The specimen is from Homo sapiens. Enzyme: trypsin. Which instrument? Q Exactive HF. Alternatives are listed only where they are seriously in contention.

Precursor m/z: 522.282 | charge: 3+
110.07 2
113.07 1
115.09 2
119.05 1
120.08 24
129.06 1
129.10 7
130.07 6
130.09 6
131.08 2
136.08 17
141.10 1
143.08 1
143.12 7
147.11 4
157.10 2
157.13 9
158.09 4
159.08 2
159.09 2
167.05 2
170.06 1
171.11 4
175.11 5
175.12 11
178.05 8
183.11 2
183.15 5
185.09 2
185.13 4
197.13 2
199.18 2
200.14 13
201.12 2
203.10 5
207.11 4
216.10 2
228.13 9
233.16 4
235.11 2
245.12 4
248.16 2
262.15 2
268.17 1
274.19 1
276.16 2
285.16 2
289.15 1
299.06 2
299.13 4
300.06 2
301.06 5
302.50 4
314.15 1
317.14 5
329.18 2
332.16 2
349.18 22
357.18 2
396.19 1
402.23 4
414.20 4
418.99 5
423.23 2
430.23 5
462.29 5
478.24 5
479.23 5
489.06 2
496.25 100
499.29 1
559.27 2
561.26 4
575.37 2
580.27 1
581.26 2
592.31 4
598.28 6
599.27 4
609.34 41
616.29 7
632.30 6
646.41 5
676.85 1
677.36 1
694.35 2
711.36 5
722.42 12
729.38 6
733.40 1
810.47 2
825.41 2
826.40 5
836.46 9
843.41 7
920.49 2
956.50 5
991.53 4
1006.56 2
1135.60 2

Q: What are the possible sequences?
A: TTNIQ(deam)GINLLFSSR
Confidence: 0.99

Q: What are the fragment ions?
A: 120.08 (imm(F)); 143.12 (int(GI-CO)); 158.09 (y1-NH3); 171.11 (int(GI)); 175.11 (a2); 175.12 (y1); 185.09 (b2-H2O); 200.14 (int(NI-CO)); 203.10 (b2); 207.11 (int(FS-CO)); 216.10 (int(TN)); 228.13 (int(NI)); 235.11 (int(FS)); 245.12 (y2-NH3); 262.15 (y2); 285.16 (int(GIN)); 289.15 (a3); 299.13 (b3-H2O); 317.14 (b3); 329.18 (int(TNI)); 332.16 (y3-NH3); 349.18 (y3); 357.18 (int(NIQ(deam))); 402.23 (a4); 414.20 (int(NIQ(deam)G)); 430.23 (b4); 478.24 (y4-H2O); 479.23 (y4-NH3); 496.25 (y4); 559.27 (b5); 592.31 (y5-NH3); 598.28 (b6-H2O); 599.27 (b6-NH3); 609.34 (y5); 616.29 (b6); 711.36 (b7-H2O); 722.42 (y6); 729.38 (b7); 825.41 (b8-H2O); 826.40 (b8-NH3); 836.46 (y7); 843.41 (b8); 956.50 (b9); 1006.56 (y9); 1135.60 (y10)

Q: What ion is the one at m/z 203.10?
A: The peak at m/z 203.10 comes from b2, that is, the first 2 residues (TT), charge 1+.